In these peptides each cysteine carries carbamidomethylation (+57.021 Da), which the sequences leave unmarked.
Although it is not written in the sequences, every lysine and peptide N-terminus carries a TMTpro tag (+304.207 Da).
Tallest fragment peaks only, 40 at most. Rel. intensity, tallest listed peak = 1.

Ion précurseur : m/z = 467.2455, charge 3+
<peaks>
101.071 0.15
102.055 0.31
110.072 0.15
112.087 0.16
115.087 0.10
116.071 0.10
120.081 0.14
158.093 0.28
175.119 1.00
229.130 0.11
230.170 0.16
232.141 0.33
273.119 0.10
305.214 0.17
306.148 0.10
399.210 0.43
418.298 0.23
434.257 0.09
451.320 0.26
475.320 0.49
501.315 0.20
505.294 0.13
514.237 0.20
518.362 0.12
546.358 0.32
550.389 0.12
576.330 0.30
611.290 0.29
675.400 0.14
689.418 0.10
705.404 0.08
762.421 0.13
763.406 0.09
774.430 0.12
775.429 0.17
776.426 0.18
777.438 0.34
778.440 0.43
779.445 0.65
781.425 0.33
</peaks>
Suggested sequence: LGAENPDSHR
ID confidence: 0.99
Modifications: only the fixed ones
Formula: C52[13C]7H95N17[15N]2O20
Monoisotopic mass: 1398.7176 Da
Precursor error: -2.1 ppm
Share of listed intensity explained: 47%
Observed mass: 1398.715 Da
Residues whose order the peaks leave open: S8-H9
Ion assignments: 175.119 = y1, 399.210 = y3, 514.237 = y4, 611.290 = y5, 306.148 = y5^2+, 418.298 = b1, 475.320 = b2, 546.358 = b3, 675.400 = b4, 158.093 = y1-NH3, 518.362 = a3, 102.055 = E immonium, 110.072 = H immonium, 112.087 = R-NH3 immonium, 305.214 = tag ion

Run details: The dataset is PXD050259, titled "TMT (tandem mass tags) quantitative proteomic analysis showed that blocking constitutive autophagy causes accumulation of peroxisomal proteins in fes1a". The sample was prepared from Arabidopsis thaliana. Sample details: material: seedlings; medium: MS solid medium. The protease used was trypsin. Note that the data were acquired on Q Exactive HF with HCD fragmentation.